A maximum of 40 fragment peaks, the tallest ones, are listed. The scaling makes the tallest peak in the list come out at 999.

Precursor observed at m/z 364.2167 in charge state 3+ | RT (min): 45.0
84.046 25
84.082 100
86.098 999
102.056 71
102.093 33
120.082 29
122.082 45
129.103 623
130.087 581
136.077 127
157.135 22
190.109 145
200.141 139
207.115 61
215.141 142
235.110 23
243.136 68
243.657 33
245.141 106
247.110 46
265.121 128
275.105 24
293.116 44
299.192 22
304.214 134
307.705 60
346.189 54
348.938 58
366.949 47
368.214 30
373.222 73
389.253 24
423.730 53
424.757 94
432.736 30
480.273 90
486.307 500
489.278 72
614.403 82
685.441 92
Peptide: IEYAKPTRL
Est. probability: 99%
Modified residues: none; Error: +9.2 ppm; Share of listed intensity explained: 59%; Bonds covered: 7 of 8; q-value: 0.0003; Protein match: Heterogeneous nuclear ribonucleoprotein L (HNRNPL, P14866); Organism: Homo sapiens; Order not fixed by the main ion series: T7-R8
Marked peaks: immonium E-H2O 84.046, immonium K-NH3 84.082, immonium L/I 86.098, immonium E 102.056, immonium Y 136.077, int AK 200.141, int YA-CO 207.115, a2 215.141, int YA 235.110, b2 243.136, y4^2+ 243.657, int EY-CO 265.121, int EY-H2O 275.105, int EY 293.116, y5-NH3^2+ 299.192, y5^2+ 307.705, y3 389.253, y7^2+ 424.757, b8^2+ 480.273, y4 486.307, y8^2+ 489.278, y5 614.403, y6 685.441

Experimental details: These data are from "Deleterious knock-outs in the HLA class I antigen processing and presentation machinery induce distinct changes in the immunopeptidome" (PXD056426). The sample was taken from Homo sapiens. The study examines how knocking out single genes of the HLA class I antigen processing and presentation machinery (B2M, TAP1, TAP2, TAPBP, IRF2, PDIA3, ERAP1, GANAB, SPPL3, CANX, CALR) in isogenic HAP1 cells changes the presented immunopeptidome compared with wild type cells. Three biological replicates per clone were immunoprecipitated for HLA-I peptides and measured by DDA and DIA, alongside shotgun proteomics. Experimental condition: strain: HAP1; material: cultured cells; extract: HLA class I immunopeptides (W6/32 immunoprecipitation). Prep note: protease digestion skipped. Spectra from Q Exactive HF, fragmentation method HCD.